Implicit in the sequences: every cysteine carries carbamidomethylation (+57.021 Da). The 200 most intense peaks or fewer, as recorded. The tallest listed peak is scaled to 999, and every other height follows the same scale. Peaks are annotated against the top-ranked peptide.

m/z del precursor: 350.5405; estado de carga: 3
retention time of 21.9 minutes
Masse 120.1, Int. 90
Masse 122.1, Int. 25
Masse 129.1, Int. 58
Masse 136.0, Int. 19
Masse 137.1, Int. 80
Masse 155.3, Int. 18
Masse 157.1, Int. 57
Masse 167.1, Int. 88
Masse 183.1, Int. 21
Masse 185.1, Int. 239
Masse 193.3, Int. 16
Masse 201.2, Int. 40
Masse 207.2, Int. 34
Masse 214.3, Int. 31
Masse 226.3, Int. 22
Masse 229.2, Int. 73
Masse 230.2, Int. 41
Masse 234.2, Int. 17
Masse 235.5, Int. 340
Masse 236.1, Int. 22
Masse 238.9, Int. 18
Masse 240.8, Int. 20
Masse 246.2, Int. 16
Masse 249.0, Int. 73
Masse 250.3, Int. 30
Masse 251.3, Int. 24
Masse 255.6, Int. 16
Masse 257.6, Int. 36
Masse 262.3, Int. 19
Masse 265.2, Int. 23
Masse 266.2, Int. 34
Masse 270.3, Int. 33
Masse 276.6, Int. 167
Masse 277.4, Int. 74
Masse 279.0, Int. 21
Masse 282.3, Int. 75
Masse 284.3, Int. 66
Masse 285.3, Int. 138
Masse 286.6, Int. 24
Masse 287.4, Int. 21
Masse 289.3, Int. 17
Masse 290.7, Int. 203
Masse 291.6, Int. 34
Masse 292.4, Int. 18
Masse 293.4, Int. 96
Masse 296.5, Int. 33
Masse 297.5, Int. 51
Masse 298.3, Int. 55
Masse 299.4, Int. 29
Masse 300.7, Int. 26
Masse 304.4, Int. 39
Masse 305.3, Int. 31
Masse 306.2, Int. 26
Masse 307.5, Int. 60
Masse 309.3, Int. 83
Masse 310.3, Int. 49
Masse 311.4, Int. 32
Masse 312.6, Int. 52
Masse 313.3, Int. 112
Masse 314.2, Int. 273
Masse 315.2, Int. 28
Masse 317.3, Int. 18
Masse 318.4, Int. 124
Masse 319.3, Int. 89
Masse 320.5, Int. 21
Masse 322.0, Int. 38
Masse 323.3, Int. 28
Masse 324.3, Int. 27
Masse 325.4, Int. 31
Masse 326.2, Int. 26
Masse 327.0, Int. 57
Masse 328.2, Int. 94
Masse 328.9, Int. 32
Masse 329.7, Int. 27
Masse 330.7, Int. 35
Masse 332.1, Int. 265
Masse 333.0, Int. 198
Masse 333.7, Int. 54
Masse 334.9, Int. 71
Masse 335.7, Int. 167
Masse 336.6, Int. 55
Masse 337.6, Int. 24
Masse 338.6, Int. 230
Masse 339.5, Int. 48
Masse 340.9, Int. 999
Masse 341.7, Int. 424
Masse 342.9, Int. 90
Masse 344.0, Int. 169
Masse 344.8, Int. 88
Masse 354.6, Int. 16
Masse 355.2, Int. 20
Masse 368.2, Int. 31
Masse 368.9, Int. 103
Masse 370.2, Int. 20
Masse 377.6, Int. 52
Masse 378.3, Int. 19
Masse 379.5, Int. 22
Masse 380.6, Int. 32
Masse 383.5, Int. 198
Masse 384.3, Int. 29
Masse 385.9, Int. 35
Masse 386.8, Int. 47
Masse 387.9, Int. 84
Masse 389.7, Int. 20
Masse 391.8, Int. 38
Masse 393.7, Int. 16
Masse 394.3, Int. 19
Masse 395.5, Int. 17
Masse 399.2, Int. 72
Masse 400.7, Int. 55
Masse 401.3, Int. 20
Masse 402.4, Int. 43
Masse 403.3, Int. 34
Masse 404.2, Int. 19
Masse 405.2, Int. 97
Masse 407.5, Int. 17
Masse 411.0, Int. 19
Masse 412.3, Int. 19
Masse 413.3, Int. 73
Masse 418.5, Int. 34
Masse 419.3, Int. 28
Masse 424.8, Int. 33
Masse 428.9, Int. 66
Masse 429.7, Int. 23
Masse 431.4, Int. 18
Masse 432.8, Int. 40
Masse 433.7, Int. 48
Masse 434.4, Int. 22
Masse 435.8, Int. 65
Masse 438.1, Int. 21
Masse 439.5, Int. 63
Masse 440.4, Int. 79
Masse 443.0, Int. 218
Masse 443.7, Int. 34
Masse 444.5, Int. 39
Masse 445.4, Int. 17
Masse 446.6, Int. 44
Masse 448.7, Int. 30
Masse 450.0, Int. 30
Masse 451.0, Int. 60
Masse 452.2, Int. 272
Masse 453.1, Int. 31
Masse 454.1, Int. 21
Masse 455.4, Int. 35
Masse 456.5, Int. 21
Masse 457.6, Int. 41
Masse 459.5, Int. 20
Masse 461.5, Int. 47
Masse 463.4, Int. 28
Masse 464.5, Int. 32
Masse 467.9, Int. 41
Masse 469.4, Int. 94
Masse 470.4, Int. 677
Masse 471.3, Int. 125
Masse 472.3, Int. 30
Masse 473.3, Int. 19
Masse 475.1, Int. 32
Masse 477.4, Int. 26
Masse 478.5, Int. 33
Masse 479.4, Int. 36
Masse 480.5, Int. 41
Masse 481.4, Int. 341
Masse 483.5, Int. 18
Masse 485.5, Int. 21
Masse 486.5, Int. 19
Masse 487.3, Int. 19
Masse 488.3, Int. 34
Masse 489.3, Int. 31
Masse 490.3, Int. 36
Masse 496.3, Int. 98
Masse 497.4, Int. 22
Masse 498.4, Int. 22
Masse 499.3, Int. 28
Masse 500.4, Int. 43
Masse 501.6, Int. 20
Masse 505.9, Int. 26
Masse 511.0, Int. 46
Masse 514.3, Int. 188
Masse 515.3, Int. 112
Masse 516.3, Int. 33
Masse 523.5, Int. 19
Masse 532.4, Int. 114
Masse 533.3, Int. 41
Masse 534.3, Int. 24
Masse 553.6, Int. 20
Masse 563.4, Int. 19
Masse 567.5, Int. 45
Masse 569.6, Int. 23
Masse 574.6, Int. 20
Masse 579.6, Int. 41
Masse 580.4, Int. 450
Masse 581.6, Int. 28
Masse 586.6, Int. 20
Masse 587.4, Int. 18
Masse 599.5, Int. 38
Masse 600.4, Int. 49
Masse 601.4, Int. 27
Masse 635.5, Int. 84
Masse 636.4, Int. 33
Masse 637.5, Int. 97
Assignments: 185.1 [y1], 314.2 [y2], 413.3 [y3], 470.4 [y4], 285.3 [y5 2+], 250.3 [b2], 481.4 [b5], 580.4 [b6], 290.7 [b6 2+], 637.5 [b7], 368.9 [b8 2+], 167.1 [y1-H2O], 309.3 [a3], 471.3 [y4 isotope], 581.6 [b6 isotope]
Plausible peptides:
1) K(+8)ISSGVGVER(+10) - high
Elemental formula: C31[13C]12H78N8[15N]6O15; Theoretical neutral mass: 1048.5996 Da; Share of listed intensity explained: 22%; Precursor neutral mass: 1048.600 Da

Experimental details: The sample comes from Staphylococcus aureus subsp. aureus str. Newman. The proteins had been digested by trypsin. Peptides were fragmented with CID. Fragment m/z values are accurate only to about 0.5.